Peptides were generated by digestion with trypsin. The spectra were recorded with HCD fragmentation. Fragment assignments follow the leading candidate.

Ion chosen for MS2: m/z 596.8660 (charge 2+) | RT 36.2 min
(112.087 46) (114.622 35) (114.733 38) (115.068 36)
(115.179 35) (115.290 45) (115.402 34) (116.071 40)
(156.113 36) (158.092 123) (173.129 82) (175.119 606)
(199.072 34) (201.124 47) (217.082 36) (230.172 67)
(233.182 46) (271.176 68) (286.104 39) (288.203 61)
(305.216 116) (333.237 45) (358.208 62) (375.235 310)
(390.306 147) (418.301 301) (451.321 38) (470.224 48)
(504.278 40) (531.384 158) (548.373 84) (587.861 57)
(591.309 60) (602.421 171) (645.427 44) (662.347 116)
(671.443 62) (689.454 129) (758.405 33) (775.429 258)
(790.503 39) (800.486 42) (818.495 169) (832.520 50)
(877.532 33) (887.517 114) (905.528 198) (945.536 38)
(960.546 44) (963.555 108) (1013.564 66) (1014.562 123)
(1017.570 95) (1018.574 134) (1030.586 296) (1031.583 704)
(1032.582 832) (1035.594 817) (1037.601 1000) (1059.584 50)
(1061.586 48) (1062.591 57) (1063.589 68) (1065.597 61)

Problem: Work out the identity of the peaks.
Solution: 112.09 (imm. R-NH3), 158.09 (y1-NH3), 175.12 (y1), 271.18 (y2-NH3), 288.20 (y2), 305.22 (intact tag), 358.21 (y3-NH3), 375.24 (y3), 390.31 (a1), 418.30 (b1), 504.28 (y4), 531.38 (b2), 587.86 (p-H2O^2+), 591.31 (y5), 602.42 (b3), 662.35 (y6), 671.44 (b4-H2O), 689.45 (b4), 758.41 (y7-NH3), 775.43 (y7), 790.50 (a5), 800.49 (b5-H2O), 818.50 (b5), 877.53 (a6), 887.52 (b6-H2O), 905.53 (b6)

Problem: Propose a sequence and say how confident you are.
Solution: [TMTpro]-ILASESIR
Confidence: 99%